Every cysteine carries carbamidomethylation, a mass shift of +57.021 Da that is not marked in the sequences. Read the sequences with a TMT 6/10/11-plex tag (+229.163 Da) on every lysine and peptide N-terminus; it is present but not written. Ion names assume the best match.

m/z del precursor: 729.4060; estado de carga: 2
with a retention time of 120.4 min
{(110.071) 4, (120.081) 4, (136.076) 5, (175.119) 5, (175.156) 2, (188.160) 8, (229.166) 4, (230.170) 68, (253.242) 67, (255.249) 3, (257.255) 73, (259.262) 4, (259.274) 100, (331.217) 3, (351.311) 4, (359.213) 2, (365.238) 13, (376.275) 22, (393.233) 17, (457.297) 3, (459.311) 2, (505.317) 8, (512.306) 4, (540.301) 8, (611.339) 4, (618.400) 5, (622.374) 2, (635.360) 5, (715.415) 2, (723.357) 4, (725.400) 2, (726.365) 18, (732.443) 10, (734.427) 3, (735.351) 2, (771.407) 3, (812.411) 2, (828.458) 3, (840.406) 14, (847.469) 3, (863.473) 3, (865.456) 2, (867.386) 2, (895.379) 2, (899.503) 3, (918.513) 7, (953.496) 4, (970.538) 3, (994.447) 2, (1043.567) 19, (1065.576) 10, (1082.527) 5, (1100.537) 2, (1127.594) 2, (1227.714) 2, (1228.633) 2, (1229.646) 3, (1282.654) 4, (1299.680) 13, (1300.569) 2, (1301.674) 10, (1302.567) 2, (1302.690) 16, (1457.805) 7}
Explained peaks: imm F = 120.08; imm Y = 136.08; cleaved tag = 230.17; a1 = 365.24; y1 = 376.28; b1 = 393.23; y2 = 505.32; a2 = 512.31; b2 = 540.30; b3 = 611.34; y3 = 618.40; y4-NH3 = 715.42; b4 = 726.37; y4 = 732.44; a5 = 812.41; b5 = 840.41; y5 = 847.47; y6 = 918.51; b6 = 953.50; y7 = 1065.58; b7 = 1082.53; precursor = 1457.81
Hits:
- YFADNLEK - firm, 99%
Mods: only the fixed ones | Elemental formula: C62[13C]8H106N12[15N]2O19 | Bonds covered: 7 of 7 | Taxon: Mytilus galloprovincialis | Neutral mass: 1456.797 Da | Order taken from the database: none
Probably co-isolated: DFQDCVAFAR/2 at m/z 729.36, with y1 = 175.12; y6 = 723.36; b4 = 735.35; b5 = 895.38; b6 = 994.45

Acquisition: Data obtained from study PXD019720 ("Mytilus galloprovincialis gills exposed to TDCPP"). This sample is of Mytilus galloprovincialis origin. Digestion of the proteins employed trypsin. Spectrometer: LTQ Orbitrap Elite.